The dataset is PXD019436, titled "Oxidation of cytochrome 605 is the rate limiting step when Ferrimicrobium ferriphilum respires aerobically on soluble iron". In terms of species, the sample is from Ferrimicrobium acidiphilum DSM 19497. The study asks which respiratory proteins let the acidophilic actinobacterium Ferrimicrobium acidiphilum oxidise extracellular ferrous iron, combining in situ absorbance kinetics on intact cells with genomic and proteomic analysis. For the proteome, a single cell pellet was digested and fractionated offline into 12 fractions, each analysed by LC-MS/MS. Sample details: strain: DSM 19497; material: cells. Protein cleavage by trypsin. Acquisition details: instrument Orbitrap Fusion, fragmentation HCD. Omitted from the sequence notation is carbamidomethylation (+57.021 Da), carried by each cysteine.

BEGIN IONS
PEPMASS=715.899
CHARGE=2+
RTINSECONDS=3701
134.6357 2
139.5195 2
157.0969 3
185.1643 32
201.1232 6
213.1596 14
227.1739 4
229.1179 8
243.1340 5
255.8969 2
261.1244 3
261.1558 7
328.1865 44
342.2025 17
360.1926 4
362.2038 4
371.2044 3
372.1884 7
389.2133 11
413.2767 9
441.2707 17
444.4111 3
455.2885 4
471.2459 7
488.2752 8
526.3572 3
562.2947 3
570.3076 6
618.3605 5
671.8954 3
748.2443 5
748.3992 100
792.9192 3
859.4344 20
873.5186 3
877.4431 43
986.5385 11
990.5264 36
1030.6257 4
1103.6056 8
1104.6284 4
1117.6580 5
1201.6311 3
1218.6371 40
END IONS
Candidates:
* VIDLLEPYVQGGK 99%
Mods: none
Cleavages seen: 7 of 12
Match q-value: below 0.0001
Organism: Ferrimicrobium acidiphilum
Observed mass: 1429.783 Da
Order not fixed by the main ion series: V1-I2, P7-V9, G11-K13
Fragment ions: 748.3992 is y7, 328.1865 is b3, 877.4431 is y8, 1218.6371 is y11, 990.5264 is y9, 185.1643 is a2, 859.4344 is y8-H2O, 342.2025 is internal-IDL, 441.2707 is b4, 213.1596 is b2, 389.2133 is y4, 413.2767 is a4, 1103.6056 is y10, 229.1179 is internal-ID, 372.1884 is y4-NH3, 261.1558 is y3, 471.2459 is internal-DLLE, 201.1232 is internal-ID-CO, 243.1340 is internal-LE, 360.1926 is internal-PYV, 227.1739 is internal-LL, 455.2885 is internal-IDLL, 261.1244 is internal-PY, 371.2044 is y4-H2O